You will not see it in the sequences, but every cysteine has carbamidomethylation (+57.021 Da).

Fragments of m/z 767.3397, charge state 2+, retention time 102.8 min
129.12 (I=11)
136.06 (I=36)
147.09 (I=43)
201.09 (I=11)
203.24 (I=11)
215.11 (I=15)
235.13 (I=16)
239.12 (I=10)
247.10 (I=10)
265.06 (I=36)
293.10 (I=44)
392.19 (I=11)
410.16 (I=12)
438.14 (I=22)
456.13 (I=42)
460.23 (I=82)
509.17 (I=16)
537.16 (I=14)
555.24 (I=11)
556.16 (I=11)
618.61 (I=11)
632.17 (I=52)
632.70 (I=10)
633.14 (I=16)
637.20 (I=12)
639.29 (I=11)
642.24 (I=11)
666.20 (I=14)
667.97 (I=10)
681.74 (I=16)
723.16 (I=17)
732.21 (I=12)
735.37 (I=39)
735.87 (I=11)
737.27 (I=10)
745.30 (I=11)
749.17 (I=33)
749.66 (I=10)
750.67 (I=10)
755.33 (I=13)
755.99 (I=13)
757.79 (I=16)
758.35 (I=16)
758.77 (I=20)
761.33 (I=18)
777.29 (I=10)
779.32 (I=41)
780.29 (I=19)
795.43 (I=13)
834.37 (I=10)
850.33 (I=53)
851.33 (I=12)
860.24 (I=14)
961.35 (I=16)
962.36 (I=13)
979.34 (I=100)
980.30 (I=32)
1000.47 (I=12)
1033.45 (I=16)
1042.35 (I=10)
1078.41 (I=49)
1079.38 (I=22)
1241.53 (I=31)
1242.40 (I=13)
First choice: EYYVEAFGDPSEK
Certainty: 0.99
Not ruled out: none
Modifications: none
Formula: C70H96N14O25
Calculated monoisotopic mass: 1532.6671 Da
Mass error: -1.5 ppm
Intensity explained: 63%
Backbone bonds with an ion: 8 of 12
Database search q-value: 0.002
Source protein: Histone-lysine N-methyltransferase, H3 lysine-36 specific (Nsd1, E9QAE4)
Protein positions: 364-376
Neutral mass: 1532.665 Da
Fragment assignments: y1-H2O (129.12), imm. Y (136.06), y1 (147.09), a2 (265.06), b2 (293.10), b3-H2O (438.14), b3 (456.13), y4 (460.23), b4-H2O (537.16), b4 (555.24), y6 (632.17), b5-H2O (666.20), b6-H2O (737.27), b6 (755.33), p-H2O²⁺ (758.35), y7-H2O (761.33), y7 (779.32), y7 13C (780.29), y8 (850.33), y8 13C (851.33), y9-H2O (961.35), y9 (979.34), y9 13C (980.30), y10 (1078.41), y10 13C (1079.38), y11 (1241.53), y11 13C (1242.40)

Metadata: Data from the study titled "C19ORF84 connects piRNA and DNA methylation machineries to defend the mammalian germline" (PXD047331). The sample material stems from Mus musculus. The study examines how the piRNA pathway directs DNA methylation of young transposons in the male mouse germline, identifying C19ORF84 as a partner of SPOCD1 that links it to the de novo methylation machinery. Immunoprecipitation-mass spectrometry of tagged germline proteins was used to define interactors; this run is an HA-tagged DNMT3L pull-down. Proteolytic enzyme: trypsin. Fragmentation was carried out by HCD, with Orbitrap Fusion Lumos as the instrument. Fragment m/z values are accurate only to about 0.5.